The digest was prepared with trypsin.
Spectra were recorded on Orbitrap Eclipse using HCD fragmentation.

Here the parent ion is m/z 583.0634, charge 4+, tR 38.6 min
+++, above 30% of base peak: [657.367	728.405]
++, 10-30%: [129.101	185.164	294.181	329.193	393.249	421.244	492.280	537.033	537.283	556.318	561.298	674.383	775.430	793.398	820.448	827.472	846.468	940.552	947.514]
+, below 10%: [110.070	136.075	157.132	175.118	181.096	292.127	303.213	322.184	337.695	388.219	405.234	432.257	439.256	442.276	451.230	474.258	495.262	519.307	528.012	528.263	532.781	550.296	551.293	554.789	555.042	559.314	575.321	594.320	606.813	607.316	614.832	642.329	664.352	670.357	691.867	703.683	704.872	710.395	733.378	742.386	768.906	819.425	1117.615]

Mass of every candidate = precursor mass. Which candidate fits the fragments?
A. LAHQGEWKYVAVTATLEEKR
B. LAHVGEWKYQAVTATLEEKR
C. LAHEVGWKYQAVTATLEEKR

(C)

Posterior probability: 99%
Fragment annotation:
175.118	y1 +R
303.213	y2 +K
432.257	y3 +E
561.298	y4 +E
674.383	y5 +L
337.695	y5++
775.430	y6 +T
388.219	y6++
846.468	y7 +A
947.514	y8 +T
474.258	y8++
1117.615	y10 +AV
559.314	y10++
704.872	y12++ +YQ
537.033	y18++++
554.789	y19++++ +A
322.184	b3 +LAH
451.230	b4 +E
550.296	b5 +V
607.316	b6 +G
793.398	b7 +W
606.813	b10++ +KYQ
642.329	b11++ +A
691.867	b12++ +V
742.386	b13++ +T
495.262	b13+++
614.832	y11-NH3++
733.378	b13-H2O++
768.906	b14-H2O++
819.425	b15-H2O++
157.132	a2
292.127	int YQ
110.070	imm H
136.075	imm Y
537.283	y18++++ isotope
555.042	y19++++ isotope